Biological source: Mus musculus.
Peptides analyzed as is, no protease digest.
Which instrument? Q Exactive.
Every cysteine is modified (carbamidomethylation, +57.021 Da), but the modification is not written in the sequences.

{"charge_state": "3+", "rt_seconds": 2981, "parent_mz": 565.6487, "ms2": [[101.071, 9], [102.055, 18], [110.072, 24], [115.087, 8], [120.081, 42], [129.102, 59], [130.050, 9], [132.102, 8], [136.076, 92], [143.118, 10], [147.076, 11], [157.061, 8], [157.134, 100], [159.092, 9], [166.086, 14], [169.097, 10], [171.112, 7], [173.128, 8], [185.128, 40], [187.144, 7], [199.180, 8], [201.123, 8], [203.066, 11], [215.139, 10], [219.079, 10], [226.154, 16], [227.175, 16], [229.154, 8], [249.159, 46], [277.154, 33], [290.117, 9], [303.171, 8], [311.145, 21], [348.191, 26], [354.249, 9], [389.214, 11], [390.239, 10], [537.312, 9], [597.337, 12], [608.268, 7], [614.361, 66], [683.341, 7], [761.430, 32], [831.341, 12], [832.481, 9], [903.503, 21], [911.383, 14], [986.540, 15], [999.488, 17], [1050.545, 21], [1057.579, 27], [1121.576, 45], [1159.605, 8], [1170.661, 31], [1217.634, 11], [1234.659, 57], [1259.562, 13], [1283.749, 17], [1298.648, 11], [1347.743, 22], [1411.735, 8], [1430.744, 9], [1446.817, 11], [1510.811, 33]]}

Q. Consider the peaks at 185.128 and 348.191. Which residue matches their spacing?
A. The spacing of 163.063 matches tyrosine (Y), whose residue mass is 163.063.

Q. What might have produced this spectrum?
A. AIYLLAM(+15.99)AAFPKKQN (99%)

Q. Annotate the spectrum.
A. 101.071 (Imm-Q), 120.081 (Imm-F), 136.076 (Imm-Y), 157.134 (a2), 185.128 (b2), 199.180 (internal LL-28), 219.079 (internal AM(+15.99)), 226.154 (internal PK), 227.175 (internal LL), 249.159 (internal IY-28), 277.154 (internal IY), 290.117 (internal AM(+15.99)A), 348.191 (b3), 354.249 (internal PKK), 389.214 (y3), 390.239 (internal IYL), 597.337 (y5-17), 614.361 (y5), 761.430 (y6), 903.503 (y8), 986.540 (y9-64), 1050.545 (y9), 1057.579 (y10-64), 1121.576 (y10), 1170.661 (y11-64), 1217.634 (y11-17), 1234.659 (y11), 1283.749 (y12-64), 1347.743 (y12), 1446.817 (y13-64), 1510.811 (y13)

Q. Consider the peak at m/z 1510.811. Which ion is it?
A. Assignment for m/z 1510.811: y13, i.e. the last 13 residues (YLLAMAAFPKKQN), charge 1+.

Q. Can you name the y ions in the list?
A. y3, y5, y6, y8, y9, y10, y11, y12 and y13.

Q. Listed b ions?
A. b2 and b3.